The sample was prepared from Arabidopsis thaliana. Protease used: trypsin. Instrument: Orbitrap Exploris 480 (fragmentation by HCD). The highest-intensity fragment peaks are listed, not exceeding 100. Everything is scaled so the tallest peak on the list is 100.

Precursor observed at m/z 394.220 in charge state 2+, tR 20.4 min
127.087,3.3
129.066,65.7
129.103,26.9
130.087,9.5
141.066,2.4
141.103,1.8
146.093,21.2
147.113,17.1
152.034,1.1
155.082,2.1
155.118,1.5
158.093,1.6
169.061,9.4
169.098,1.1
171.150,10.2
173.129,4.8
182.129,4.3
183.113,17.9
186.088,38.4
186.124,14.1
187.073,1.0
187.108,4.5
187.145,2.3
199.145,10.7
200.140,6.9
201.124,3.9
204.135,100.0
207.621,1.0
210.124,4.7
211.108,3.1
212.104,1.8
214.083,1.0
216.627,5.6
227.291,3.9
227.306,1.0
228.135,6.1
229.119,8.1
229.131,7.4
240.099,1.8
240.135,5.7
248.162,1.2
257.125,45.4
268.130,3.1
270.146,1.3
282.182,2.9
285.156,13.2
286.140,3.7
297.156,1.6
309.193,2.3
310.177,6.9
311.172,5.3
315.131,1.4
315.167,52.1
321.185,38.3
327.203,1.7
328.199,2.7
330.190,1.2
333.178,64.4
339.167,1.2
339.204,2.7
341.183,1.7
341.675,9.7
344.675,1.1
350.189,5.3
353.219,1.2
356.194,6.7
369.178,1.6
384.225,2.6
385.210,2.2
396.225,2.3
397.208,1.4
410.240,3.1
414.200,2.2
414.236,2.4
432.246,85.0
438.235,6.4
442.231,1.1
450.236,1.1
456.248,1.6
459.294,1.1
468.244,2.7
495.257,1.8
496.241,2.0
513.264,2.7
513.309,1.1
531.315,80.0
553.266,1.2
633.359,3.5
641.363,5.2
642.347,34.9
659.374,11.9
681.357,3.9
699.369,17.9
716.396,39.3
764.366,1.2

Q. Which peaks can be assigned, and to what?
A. y1 147.113; y2 204.135; y3 333.178; y4 432.246; y4^2+ 216.627; y5 531.315; y6 659.374; y6^2+ 330.190; y7 716.396; b2 129.066; b3 257.125; b4 356.194; y1-H2O 129.103; y1-NH3 130.087; y2-H2O 186.124; y2-NH3 187.108; y3-H2O 315.167; y4-H2O 414.236; y4-H2O^2+ 207.621; y5-H2O 513.309; y6-H2O 641.363; y6-NH3 642.347; y6-H2O^2+ 321.185; y7-NH3 699.369; y7-NH3^2+ 350.189; b3-NH3 240.099; b4-NH3 339.167; b5-NH3 438.235; a3 229.131; a4 328.199; int GQ-CO 158.093; int EG-H2O 169.061; int VV-CO 171.150; int GQ 186.088; int EG 187.073; int VV 199.145; int QV-CO 200.140; int VE-CO 201.124; int VE-H2O 211.108; int QV 228.135; int VE 229.119; int VEG-H2O 268.130; int GQV 285.156; int VEG 286.140; int QVV 327.203; int GQVV 384.225; int VVEG 385.210; int QVVE 456.248

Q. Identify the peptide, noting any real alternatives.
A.
  AGQVVEGK: 99%